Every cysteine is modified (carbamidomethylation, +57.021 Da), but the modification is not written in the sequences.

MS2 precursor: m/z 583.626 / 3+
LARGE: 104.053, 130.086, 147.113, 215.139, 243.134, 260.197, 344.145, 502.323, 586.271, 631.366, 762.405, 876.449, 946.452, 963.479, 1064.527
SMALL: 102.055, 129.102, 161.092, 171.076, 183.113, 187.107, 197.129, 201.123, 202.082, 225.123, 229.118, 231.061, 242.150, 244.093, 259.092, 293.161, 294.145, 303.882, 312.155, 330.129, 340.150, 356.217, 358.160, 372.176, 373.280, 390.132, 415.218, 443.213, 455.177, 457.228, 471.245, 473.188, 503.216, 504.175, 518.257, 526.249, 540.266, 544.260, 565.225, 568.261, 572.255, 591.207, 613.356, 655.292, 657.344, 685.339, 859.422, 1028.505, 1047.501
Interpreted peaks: 102.055 [imm. E] | 104.053 [imm. M] | 129.102 [y1-H2O] | 130.086 [y1-NH3] | 147.113 [y1] | 183.113 [int VT-H2O] | 201.123 [int VT] | 202.082 [int SN] | 215.139 [a2] | 225.123 [b2-H2O] | 229.118 [int LD] | 231.061 [int DD] | 243.134 [b2] | 259.092 [int EQ[+0.9840]] | 260.197 [y2] | 330.129 [int DDV] | 340.150 [int ELD-H2O] | 344.145 [int LDD] | 356.217 [b3] | 358.160 [int ELD] | 372.176 [int EQ[+0.9840]I] | 373.280 [y3] | 390.132 [int MEQ[+0.9840]] | 443.213 [int LDDV] | 471.245 [b4] | 473.188 [int ELDD] | 502.323 [y4] | 503.216 [int MEQ[+0.9840]I] | 504.175 [int NMEQ[+0.9840]] | 568.261 [b5-H2O] | 586.271 [b5] | 613.356 [y5-H2O] | 631.366 [y5] | 657.344 [a6] | 685.339 [b6] | 762.405 [y6] | 859.422 [y7-NH3] | 876.449 [y7] | 946.452 [y8-NH3] | 963.479 [y8] | 1047.501 [y9-NH3] | 1064.527 [y9]
Suggested sequence: LELDDVTSNMEQ[+0.9840]IIK
Assignment confidence: 0.99
Modified residues: deamidation on Q12 | Calculated monoisotopic mass: 1747.8550 Da | Share of listed intensity explained: 81% | Order taken from the database: L1-E2

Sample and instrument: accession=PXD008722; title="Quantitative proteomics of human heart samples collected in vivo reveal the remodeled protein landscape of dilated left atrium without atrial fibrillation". organism=Homo sapiens. Experimental condition: material: right atrium biopsy; clinical group: mitral valve regurgitation; fraction: 10. The digestion used trypsin. Acquired on Q Exactive with HCD.